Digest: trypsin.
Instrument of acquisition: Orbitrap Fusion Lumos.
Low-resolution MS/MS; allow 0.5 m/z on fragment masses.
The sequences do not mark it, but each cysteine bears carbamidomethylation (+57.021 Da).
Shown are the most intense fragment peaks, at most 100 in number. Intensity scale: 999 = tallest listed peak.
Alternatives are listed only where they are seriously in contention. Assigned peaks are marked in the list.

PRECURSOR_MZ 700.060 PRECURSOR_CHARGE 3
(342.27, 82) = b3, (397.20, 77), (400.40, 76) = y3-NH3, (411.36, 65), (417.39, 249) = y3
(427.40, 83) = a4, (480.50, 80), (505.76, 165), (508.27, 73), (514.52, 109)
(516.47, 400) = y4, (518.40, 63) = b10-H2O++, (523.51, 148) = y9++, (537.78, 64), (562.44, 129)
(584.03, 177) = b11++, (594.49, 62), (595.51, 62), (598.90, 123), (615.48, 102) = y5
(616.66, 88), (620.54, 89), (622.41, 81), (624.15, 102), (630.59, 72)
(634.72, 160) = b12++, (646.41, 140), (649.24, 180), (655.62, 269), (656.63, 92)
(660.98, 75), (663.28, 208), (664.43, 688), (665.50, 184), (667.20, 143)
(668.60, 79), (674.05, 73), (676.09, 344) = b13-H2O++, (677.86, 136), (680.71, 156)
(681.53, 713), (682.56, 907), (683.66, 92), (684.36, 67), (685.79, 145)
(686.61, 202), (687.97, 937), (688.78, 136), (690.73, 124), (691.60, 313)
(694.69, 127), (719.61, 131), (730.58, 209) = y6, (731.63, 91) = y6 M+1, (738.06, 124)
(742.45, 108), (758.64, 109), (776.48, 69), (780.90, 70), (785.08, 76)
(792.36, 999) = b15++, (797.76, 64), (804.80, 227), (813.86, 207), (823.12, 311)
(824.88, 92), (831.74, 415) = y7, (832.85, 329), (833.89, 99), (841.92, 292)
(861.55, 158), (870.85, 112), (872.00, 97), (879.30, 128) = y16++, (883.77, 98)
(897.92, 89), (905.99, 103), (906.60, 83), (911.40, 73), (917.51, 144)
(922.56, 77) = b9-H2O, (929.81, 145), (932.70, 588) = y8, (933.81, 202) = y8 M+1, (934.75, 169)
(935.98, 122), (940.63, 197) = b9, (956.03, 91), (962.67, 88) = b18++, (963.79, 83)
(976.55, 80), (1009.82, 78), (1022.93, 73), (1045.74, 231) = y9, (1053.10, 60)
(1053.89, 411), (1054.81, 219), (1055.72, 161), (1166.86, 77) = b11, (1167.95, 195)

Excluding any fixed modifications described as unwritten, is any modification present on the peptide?
No modifications to list.

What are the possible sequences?
1) IDIIAEDLGIITTDVVELR (confidence 99%)

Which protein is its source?
4-alpha-glucanotransferase (SELMODRAFT_123852, D8SSW8), residues 367 to 385; number of other genes with the same peptide: 1.

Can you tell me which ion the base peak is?
The peak at m/z 792.36 belongs to b15++, i.e. the first 15 residues (IDIIAEDLGIITTDV), charge 2+.

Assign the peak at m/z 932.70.
That peak, m/z 932.70, is y8: the last 8 residues (TTDVVELR), charge 1+.